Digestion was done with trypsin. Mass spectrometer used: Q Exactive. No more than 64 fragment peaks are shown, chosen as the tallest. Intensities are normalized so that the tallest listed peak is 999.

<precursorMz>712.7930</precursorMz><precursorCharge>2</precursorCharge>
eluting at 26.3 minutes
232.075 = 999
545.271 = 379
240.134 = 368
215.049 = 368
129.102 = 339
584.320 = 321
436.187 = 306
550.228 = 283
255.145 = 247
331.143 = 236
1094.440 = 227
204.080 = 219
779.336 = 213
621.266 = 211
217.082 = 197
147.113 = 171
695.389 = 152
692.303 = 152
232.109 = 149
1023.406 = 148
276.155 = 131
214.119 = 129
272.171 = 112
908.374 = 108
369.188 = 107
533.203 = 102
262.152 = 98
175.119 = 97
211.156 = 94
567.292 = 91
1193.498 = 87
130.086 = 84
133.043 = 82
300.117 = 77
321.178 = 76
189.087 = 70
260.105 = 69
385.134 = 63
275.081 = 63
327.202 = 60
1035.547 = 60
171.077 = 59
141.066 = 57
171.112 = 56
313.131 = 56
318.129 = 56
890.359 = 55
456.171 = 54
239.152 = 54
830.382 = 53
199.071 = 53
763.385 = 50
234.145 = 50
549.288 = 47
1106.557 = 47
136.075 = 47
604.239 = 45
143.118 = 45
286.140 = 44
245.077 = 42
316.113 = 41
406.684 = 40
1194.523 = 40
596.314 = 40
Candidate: none found
Observed mass: 1423.571 Da